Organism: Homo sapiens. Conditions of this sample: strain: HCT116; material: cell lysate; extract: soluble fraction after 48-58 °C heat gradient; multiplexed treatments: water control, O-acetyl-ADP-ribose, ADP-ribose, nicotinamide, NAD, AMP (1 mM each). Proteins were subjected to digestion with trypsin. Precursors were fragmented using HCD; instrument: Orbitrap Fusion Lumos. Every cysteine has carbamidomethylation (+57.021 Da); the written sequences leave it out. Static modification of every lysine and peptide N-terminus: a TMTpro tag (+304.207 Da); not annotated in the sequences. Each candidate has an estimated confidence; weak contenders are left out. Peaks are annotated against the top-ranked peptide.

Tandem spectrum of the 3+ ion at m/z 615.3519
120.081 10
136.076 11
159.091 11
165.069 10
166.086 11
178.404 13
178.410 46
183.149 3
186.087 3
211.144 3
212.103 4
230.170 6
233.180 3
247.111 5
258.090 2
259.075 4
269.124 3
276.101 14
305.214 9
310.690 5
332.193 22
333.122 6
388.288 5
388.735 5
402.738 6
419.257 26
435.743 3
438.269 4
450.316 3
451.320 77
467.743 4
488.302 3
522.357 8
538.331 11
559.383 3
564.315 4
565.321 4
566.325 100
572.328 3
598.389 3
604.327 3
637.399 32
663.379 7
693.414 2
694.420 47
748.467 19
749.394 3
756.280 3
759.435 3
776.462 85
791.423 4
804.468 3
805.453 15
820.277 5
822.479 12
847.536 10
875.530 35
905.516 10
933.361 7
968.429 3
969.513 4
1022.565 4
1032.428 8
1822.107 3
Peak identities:
120.081 → F immonium
159.091 → W immonium
183.149 → internal PL-CO
186.087 → internal QG
211.144 → internal PL
247.111 → internal VM[Oxidation]
276.101 → internal M[Oxidation]Q
305.214 → whole tag
310.690 → y(2)-NH3 2+
333.122 → internal M[Oxidation]QG
419.257 → b(1)
451.320 → y(1)
538.331 → a(2)
566.325 → b(2)
637.399 → y(2)
663.379 → b(3)
694.420 → y(3)
748.467 → a(4)
759.435 → b(4)-NH3
776.462 → b(4)
804.468 → y(4)-H2O
805.453 → y(4)-NH3
822.479 → y(4)
847.536 → a(5)
875.530 → b(5)
905.516 → y(5)-CH4SO
969.513 → y(5)
1022.565 → b(6)
Best match: NFPLVM[Oxidation]QGWK
Match probability: 99%
PTMs: oxidation on M6
Calculated monoisotopic mass: 1843.0312 Da
Precursor error: +1.5 ppm
Bond coverage: 9 of 9
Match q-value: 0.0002
Protein's organism: Homo sapiens
Measured neutral mass: 1843.034 Da
Peptide ends: one end was not made by the enzyme
Residues the ladder does not order: none